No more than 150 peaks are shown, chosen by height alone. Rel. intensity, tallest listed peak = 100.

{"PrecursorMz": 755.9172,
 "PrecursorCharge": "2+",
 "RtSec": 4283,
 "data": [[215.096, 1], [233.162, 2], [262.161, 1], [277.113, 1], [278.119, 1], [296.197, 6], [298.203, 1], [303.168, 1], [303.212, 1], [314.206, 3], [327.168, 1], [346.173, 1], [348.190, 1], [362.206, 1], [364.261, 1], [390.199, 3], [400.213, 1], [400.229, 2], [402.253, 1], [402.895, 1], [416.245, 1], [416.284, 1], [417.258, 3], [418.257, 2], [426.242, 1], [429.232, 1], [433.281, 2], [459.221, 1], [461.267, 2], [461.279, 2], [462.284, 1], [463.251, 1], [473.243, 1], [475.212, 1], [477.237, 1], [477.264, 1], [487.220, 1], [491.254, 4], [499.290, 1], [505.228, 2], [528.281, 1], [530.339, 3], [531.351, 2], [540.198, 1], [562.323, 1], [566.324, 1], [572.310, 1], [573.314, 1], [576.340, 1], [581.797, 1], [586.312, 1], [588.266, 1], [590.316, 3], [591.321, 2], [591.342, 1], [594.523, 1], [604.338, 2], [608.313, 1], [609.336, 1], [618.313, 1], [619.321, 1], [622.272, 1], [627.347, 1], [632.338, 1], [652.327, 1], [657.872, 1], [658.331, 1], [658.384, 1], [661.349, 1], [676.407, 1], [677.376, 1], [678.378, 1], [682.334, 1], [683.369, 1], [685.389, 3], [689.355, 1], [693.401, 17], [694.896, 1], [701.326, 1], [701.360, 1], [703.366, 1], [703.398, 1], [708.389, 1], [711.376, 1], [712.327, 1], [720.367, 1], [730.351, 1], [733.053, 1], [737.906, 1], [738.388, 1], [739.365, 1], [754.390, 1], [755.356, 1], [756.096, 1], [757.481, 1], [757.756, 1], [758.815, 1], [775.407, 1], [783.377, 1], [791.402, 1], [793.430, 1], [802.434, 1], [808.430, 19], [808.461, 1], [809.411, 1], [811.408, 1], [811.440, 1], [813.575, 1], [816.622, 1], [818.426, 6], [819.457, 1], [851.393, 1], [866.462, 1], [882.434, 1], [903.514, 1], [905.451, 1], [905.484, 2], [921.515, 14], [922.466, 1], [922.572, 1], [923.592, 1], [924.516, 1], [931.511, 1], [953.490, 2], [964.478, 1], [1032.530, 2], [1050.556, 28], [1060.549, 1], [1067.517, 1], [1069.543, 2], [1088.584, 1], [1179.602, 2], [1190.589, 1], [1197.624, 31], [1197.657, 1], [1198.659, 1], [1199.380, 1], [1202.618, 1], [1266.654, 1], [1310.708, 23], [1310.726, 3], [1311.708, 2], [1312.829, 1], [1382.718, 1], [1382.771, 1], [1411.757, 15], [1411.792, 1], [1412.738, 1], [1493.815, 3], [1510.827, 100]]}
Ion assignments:
303.212: y2
417.258: y3
530.339: y4
693.401: y5
808.430: y6
921.515: y7
461.267: y7^2
1050.556: y8
1197.624: y9
1310.708: y10
1411.757: y11
314.206: b3
461.279: b4
590.316: b5
703.398: b6
818.426: b7
400.229: y3-NH3
791.402: y6-NH3
903.514: y7-H2O
1032.530: y8-H2O
1179.602: y9-H2O
296.197: b3-H2O
572.310: b5-H2O
685.389: b6-H2O
1190.589: b10-H2O
433.281: a4
562.323: a5
1510.827: precursor
362.206: int(TLF)
390.199: int(LFE)
505.228: int(FELD)
418.257: y3 M+1
462.284: b4 M+1
591.321: b5 M+1
1311.708: y10 M+1
Putative peptide: VTLFELDYLNRK 99%
Modified residues: none | Mass error: +0.5 ppm | Matched intensity: 75% | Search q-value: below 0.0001 | From protein: Substrate import-associated zinc metallohydrolase lipoprotein (SAMN05444388_11093, A0A1M5SS23)

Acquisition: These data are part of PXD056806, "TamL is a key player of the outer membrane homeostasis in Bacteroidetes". The biological source of the sample is Flavobacterium johnsoniae. Sample details: medium: CYE medium. Proteolysis: trypsin. For these measurements the instrument was timsTOF Pro.